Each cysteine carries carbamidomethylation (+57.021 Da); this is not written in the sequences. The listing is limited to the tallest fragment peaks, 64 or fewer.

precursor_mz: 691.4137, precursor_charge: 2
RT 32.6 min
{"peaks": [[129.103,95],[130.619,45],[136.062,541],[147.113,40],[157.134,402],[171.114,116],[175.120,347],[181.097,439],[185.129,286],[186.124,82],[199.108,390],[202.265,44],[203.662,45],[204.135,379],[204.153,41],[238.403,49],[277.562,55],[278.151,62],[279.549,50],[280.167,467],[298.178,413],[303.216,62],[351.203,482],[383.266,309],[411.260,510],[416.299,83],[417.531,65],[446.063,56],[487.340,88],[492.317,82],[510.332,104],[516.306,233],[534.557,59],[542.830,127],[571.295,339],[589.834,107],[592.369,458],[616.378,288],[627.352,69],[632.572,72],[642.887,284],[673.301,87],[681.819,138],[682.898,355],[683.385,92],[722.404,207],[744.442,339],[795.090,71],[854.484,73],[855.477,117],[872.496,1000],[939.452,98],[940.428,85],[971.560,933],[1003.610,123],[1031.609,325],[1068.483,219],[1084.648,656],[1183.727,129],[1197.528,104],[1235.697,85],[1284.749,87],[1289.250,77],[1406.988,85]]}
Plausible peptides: {"PTVLVQQEALKR": "99%"}
Chemical formula: C61H108N18O18; Calculated mass: 1380.8089 Da; Backbone bonds with an ion: 11 of 11; From protein: Branched-chain-amino-acid aminotransferase, mitochondrial (BCAT2, O15382); Observed mass: 1380.813 Da; Order taken from the database: none
Identified fragments:
m/z 175.12: y(1)
m/z 303.22: y(2)
m/z 416.30: y(3)
m/z 487.34: y(4)
m/z 616.38: y(5)
m/z 744.44: y(6)
m/z 872.50: y(7)
m/z 971.56: y(8)
m/z 1084.65: y(9)
m/z 542.83: y(9)^2
m/z 1183.73: y(10)
m/z 592.37: y(10)^2
m/z 1284.75: y(11)
m/z 642.89: y(11)^2
m/z 199.11: b(2)
m/z 298.18: b(3)
m/z 411.26: b(4)
m/z 510.33: b(5)
m/z 854.48: y(7)-H2O
m/z 855.48: y(7)-NH3
m/z 181.10: b(2)-H2O
m/z 280.17: b(3)-H2O
m/z 492.32: b(5)-H2O
m/z 171.11: a(2)
m/z 383.27: a(4)
m/z 682.90: prec-NH3^2
m/z 157.13: internal AL-CO
m/z 185.13: internal AL

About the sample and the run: Organism of origin: Homo sapiens. The method of fragmentation was HCD.